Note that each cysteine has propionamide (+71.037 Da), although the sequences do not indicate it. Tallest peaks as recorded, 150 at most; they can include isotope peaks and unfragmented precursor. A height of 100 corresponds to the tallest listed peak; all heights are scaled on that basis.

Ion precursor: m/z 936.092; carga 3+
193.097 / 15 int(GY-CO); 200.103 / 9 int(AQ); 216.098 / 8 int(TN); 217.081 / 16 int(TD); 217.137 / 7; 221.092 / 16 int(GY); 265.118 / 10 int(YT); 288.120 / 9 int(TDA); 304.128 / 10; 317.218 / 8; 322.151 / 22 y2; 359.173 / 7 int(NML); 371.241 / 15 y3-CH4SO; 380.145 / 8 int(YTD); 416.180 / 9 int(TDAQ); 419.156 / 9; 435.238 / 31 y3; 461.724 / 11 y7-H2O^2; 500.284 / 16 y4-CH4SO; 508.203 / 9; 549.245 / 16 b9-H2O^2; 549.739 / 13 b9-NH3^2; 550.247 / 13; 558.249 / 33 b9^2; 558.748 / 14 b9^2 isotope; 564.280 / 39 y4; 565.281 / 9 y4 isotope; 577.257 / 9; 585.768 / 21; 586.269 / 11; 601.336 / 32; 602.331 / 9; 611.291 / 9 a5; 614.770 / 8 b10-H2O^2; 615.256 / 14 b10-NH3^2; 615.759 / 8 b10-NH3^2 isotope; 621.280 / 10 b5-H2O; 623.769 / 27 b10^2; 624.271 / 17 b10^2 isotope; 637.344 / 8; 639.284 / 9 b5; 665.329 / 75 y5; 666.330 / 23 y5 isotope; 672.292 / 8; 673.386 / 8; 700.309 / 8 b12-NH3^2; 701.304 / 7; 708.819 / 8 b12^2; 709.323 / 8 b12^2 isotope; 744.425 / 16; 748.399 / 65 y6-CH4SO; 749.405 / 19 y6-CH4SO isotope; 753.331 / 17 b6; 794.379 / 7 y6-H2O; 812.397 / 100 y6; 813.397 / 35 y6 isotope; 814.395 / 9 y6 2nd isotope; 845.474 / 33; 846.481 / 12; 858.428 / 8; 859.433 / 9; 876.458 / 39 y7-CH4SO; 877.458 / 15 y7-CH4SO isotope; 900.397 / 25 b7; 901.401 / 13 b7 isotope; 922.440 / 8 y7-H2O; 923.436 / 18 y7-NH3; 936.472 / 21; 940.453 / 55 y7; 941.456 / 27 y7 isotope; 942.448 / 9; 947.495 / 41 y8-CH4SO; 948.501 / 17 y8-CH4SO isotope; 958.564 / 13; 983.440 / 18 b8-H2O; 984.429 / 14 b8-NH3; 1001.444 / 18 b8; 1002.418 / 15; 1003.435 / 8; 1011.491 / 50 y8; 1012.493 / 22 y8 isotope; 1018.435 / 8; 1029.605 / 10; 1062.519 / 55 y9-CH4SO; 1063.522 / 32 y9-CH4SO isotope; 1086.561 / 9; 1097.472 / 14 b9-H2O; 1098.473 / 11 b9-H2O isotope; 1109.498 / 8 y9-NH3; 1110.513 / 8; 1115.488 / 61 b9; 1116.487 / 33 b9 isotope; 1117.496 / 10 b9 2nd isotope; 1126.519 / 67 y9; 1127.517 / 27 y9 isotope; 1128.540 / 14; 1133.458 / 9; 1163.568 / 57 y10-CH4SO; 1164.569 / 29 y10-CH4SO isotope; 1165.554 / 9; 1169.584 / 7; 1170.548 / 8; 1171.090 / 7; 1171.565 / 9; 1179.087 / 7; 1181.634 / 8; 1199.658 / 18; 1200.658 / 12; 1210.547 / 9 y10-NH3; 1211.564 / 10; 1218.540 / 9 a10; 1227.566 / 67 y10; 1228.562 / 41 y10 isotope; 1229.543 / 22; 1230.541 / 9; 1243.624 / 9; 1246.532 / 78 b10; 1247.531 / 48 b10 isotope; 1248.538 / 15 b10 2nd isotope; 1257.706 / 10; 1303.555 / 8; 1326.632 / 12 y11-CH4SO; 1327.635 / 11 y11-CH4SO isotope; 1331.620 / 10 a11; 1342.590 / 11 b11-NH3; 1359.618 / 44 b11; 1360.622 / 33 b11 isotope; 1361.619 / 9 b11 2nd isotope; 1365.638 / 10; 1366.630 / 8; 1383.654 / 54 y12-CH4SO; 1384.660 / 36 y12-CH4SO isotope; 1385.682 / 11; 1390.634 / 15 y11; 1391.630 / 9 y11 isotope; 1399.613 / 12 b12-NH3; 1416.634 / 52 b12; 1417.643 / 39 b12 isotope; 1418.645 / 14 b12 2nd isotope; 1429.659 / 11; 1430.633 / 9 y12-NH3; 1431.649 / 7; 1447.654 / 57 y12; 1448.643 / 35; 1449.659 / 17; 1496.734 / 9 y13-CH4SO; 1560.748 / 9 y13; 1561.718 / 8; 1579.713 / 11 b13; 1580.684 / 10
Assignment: LDWSHNFTNMLGYTDAQFTELM[Oxidation]R (99%)
Modified residues: oxidation on M22 | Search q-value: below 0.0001 | Source protein: Citrate synthase, mitochondrial (CS, Q29RK1) | Observed mass: 2805.254 Da

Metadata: The analysed material came from Bos taurus. The sample: strain: German Holstein; material: kidney cortex and medulla; medium: total mixed ration, 15% crude protein. Digestion was done with trypsin. Note that the instrument was Q Exactive HF.